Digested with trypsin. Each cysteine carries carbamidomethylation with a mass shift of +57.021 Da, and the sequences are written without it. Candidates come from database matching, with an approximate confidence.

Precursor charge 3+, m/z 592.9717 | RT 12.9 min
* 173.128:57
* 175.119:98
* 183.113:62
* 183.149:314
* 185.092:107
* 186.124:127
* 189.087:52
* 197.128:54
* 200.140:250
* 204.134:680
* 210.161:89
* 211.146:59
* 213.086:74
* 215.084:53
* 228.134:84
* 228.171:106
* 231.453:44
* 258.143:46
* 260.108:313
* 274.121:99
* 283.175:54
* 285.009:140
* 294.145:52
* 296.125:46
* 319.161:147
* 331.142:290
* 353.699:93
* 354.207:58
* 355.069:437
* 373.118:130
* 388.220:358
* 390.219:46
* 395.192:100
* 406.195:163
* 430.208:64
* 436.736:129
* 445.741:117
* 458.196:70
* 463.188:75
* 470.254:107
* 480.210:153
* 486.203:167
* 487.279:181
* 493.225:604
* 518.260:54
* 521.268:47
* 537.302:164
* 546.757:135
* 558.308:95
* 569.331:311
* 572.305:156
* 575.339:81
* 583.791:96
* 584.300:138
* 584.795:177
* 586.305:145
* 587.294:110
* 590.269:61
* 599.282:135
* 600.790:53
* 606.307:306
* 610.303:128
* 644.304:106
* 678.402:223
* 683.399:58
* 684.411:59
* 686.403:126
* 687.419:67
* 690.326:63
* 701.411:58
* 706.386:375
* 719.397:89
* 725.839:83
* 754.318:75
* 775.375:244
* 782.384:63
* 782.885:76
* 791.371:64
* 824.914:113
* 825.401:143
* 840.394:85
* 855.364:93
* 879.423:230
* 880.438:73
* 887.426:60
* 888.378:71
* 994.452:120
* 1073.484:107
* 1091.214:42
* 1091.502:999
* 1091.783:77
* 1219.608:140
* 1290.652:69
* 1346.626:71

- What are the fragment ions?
  186.124 -> y2-H2O, 204.134 -> y2, 210.161 -> b2-H2O, 211.146 -> b2-NH3, 228.134 -> int(VGA), 228.171 -> b2, 260.108 -> int(GAM), 274.121 -> int(AMA), 319.161 -> y3, 331.142 -> int(GAMA), 373.118 -> int(PDC), 406.195 -> y4, 486.203 -> int(PDCI), 487.279 -> b5, 493.225 -> y5, 558.308 -> b6, 586.305 -> b11++, 587.294 -> precursor-NH3+++, 606.307 -> y6, 610.303 -> y11++, 686.403 -> b7, 719.397 -> y7, 775.375 -> y15++, 824.914 -> y16++, 879.423 -> y8, 994.452 -> y9, 1073.484 -> y10-H2O, 1091.502 -> y10, 1219.608 -> y11, 1290.652 -> y12

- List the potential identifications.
  * KVGAMAKPDCIISSDGK: confident